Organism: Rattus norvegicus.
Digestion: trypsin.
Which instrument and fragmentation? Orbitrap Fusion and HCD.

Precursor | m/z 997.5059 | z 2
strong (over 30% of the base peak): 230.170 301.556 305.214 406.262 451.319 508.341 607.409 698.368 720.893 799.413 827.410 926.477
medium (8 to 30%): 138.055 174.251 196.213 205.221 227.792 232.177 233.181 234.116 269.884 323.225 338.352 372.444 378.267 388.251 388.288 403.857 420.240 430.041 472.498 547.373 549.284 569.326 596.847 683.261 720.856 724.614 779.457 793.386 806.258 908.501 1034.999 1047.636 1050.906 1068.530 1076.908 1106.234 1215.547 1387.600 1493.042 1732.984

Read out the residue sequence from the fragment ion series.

The precursor at m/z 997.5059 with charge 2+ has a neutral mass of 1992.997 Da.

For the y series, read from the C-terminus and start from water plus a proton (19.018):
y1 451.319: +432.301 = K(+304.21)
y2 508.341: +57.022 = G
y3 607.409: +99.068 = V
y5 779.457: +172.048 = a gap consistent with D + G
y6 908.501: +129.044 = E
y7 1068.530: +160.029 = C(+57.02)
From the end of the y ladder to the whole peptide (MH+): 925.47 = an open gap

b series read N-terminus first; origin at a proton (1.007):
b1 406.262: +405.255 = T with the terminal +304.21
b2 569.326: +163.064 = Y
b3 698.368: +129.042 = E
b4 827.410: +129.042 = E
b5 926.477: +99.067 = V
b7 1215.547: +289.070 = a gap consistent with C(+57.02) + E
b9 1387.600: +172.053 = a gap consistent with D + G
Gap from the last b ion to MH+ - H2O: 588.39 = a gap consistent with K(+304.21) + R

Putting the steps together: (tmtpro)-TYEEVC(cam)E<gap 172.053>VGK(tmtpro). This is not a full sequence.

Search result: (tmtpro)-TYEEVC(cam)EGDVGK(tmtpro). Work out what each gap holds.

The gap of 172.053 is GD, calculated 172.048.
Its calculated mass is 1992.996 Da, and the precursor gives 1992.997.

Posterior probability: 0.99
Peak annotations:
305.214 cleaved tag
378.267 a1
406.262 b1
451.319 y1
508.341 y2
569.326 b2
607.409 y3
698.368 b3
779.457 y5
799.413 a4
827.410 b4
908.501 y6
926.477 b5
1068.530 y7
1215.547 b7
1387.600 b9